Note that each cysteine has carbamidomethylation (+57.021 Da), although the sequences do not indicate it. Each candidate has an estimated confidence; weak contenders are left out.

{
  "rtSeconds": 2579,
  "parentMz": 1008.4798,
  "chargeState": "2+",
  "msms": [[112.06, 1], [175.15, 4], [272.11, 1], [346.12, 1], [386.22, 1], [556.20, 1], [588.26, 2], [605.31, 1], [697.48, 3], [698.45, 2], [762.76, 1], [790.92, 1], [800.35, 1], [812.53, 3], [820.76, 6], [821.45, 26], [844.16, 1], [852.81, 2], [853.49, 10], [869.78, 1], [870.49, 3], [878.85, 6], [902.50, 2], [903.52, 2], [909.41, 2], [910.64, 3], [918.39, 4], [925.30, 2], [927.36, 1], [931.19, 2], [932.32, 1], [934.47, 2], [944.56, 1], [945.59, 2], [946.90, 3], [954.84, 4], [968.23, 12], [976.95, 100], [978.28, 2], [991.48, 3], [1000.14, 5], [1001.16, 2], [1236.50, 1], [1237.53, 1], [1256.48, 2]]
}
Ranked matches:
1) VPDGATRPHLGYM[+15.9949]CVGNR	good, 90%
Modified residues: oxidation on M13; Error: -0.7 ppm; Share of listed intensity explained: 5%; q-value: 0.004; Measured neutral mass: 2014.945 Da; Stretches of unproven order: V1-P2, G4-R7, P8-M13, C14-N17
Peak identities: y1 (175.15); y5 (605.31); b7 (697.48); y15^2+ (852.81); y16^2+ (910.64)

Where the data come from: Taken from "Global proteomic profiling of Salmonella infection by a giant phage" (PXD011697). This sample is of Salmonella phage SPN3US origin. Conditions of this sample: material: cells; medium: M9CA medium with glucose. Protease for the digest: trypsin. MS instrument: Orbitrap Fusion Lumos. Low-resolution MS/MS; allow 0.5 m/z on fragment masses.